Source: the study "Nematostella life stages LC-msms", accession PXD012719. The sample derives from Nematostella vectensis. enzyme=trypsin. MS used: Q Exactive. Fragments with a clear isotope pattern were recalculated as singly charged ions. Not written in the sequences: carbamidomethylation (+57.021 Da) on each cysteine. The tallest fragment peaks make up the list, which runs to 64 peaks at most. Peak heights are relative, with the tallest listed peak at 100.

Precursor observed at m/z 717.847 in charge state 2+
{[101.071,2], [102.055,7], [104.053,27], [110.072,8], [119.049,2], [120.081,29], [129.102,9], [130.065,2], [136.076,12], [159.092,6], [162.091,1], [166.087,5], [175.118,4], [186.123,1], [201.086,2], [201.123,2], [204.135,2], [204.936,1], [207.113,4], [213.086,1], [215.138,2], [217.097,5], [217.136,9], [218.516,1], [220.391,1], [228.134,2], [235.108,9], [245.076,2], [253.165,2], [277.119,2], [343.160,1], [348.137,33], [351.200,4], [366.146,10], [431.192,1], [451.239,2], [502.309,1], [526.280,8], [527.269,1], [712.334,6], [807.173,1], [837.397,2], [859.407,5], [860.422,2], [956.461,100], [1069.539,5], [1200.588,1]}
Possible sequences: {"FSMIPFADFFGR": "very strong, 99%"}
Modified residues: none
Formula: C70H95N15O16S
Calculated mass: 1433.6802 Da
Share of listed intensity explained: 72%
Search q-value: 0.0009
From protein: Cytochrome P450 (NEMVEDRAFT_v1g176140, A7T162)
Measured neutral mass: 1433.679 Da
Order not shown by the fragments: F1-S2, A7-D8, F9-G11
Labelled peaks: 104.053 is immonium M; 120.081 is immonium F; 175.118 is y1; 207.113 is a2; 217.097 is b2-H2O; 235.108 is b2; 348.137 is b3-H2O; 366.146 is b3; 431.192 is internal PFAD; 526.280 is y4; 712.334 is y6; 859.407 is y7; 956.461 is y8; 1069.539 is y9; 1200.588 is y10